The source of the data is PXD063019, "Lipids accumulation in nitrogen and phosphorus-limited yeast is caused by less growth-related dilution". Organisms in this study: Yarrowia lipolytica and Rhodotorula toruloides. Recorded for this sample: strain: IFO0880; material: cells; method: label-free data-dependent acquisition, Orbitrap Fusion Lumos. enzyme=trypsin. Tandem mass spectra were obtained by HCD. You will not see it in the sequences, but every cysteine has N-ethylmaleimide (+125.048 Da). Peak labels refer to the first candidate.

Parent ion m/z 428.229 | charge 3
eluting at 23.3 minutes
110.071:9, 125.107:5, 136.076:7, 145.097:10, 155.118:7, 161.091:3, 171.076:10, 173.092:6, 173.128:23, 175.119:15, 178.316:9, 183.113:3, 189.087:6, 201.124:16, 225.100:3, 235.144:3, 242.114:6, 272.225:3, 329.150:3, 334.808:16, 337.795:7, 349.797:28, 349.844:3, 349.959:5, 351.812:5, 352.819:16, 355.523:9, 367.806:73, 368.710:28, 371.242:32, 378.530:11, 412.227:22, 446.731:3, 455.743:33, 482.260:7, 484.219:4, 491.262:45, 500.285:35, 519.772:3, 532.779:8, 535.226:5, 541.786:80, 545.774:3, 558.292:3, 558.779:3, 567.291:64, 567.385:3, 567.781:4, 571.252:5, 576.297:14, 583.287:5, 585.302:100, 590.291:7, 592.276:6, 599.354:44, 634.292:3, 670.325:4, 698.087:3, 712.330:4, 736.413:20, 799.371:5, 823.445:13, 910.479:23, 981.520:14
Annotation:
y1+ 175.119
y3+ 371.242
y4+ 500.285
y5+ 599.354
y6+ 736.413
y6++ 368.710
y7+ 823.445
y7++ 412.227
y8+ 910.479
y8++ 455.743
y9+ 981.520
y9++ 491.262
y10++ 541.786
y11++ 585.302
b2+ 201.124
y9-H2O++ 482.260
y10-H2O++ 532.779
y11-H2O++ 576.297
b2-H2O+ 183.113
a2+ 173.128
TA-CO internal 145.097
ST-CO internal 161.091
ST-H2O internal 171.076
TA internal 173.092
ST internal 189.087
SH internal 225.100
H immonium 110.071
Candidate sequences:
1. LSTASSHVEPVR | 99%
Modifications: none | Protein: Proteophosphoglycan ppg4 (FGENESH: predicted gene_3.596, A0A0K3C996) | Residues: 330-341 | Observed mass: 1281.665 Da | Residues whose order the peaks leave open: P10-V11